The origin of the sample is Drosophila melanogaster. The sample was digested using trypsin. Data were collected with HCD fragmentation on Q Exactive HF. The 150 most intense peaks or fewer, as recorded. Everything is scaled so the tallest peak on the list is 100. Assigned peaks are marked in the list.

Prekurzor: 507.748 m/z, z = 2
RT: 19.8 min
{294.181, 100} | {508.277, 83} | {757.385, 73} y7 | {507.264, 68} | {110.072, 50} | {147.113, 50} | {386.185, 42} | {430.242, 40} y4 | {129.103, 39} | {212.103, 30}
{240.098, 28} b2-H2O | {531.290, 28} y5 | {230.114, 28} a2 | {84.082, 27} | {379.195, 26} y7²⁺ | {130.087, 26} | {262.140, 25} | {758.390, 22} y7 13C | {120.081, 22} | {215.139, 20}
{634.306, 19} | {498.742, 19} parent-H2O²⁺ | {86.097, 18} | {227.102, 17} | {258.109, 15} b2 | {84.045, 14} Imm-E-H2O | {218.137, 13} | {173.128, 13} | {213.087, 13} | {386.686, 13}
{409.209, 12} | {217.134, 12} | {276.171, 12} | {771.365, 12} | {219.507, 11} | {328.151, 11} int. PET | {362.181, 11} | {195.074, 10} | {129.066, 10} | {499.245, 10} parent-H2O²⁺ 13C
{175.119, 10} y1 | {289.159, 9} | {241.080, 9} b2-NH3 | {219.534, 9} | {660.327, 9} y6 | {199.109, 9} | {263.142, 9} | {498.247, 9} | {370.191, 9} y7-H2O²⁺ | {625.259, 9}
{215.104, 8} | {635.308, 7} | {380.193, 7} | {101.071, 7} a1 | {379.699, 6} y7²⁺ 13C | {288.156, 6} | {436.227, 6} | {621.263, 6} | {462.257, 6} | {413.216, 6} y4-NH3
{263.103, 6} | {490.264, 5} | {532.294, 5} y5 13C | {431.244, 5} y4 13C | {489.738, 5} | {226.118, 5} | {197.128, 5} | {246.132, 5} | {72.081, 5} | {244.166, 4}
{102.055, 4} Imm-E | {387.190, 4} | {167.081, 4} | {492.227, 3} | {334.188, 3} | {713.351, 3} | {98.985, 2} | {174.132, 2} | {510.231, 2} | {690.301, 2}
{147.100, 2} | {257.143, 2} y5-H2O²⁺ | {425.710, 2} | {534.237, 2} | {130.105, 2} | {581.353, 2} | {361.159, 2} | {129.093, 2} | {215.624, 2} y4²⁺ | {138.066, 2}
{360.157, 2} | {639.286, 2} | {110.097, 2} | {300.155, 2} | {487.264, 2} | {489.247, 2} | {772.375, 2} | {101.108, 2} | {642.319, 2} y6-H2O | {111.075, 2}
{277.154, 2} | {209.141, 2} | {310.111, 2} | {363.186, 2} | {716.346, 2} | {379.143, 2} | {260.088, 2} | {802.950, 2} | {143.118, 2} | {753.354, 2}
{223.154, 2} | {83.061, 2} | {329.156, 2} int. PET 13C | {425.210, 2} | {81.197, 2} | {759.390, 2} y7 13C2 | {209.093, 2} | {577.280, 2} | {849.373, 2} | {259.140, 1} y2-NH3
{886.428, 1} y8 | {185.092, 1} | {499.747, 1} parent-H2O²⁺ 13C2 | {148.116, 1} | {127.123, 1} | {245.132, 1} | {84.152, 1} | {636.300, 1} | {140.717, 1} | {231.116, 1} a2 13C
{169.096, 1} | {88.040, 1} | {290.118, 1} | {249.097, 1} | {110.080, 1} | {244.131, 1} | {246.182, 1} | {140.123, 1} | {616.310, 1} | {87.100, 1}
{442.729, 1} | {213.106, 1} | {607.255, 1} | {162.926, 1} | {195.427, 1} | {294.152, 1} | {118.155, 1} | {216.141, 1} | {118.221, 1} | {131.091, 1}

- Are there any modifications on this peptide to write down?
  None to report.

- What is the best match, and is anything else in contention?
  QEPETPGTR
Estimated confidence: 0.99

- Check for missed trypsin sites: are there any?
  Zero.

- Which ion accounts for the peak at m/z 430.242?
  m/z 430.242 represents y4, namely the last 4 residues (PGTR), charge 1+.